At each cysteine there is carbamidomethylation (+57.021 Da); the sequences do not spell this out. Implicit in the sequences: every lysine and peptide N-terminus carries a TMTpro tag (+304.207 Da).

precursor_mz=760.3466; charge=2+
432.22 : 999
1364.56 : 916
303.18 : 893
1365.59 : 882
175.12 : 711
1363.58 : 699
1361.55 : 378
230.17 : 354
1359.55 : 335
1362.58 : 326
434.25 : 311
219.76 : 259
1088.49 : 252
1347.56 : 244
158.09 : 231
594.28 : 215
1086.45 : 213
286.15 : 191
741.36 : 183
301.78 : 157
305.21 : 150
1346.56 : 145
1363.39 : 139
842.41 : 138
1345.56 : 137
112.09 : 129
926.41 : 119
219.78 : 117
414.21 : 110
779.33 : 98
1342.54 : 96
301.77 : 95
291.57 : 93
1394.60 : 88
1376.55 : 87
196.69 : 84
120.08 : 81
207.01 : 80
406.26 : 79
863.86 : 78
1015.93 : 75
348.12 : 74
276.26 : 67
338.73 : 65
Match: ECFTMDEQR
Chance of being right: 99%
Competing matches: -
Modified residues: only the fixed ones; Calculated mass: 1518.6768 Da; Precursor error: +1.2 ppm; Bonds covered: 7 of 8; Measured neutral mass: 1518.679 Da
Peaks accounted for:
432.22  y(3)
303.18  y(2)
175.12  y(1)
434.25  b(1)
1088.49  b(6)
158.09  y(1)-NH3
594.28  b(2)
1086.45  y(8)
286.15  y(2)-NH3
741.36  b(3)
305.21  whole tag
1346.56  b(8) isotope
842.41  b(4)
1345.56  b(8)
112.09  immonium R-NH3
926.41  y(7)
414.21  y(3)-H2O
779.33  y(6)
120.08  immonium F
406.26  a(1)
348.12  internal TMD

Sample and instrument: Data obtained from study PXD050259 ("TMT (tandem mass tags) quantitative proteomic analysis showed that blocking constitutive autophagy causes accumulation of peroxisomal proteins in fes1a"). Species of origin: Arabidopsis thaliana. Conditions of this sample: material: seedlings; medium: MS solid medium. For digestion, trypsin was used. How were the spectra acquired? On Q Exactive HF, using HCD.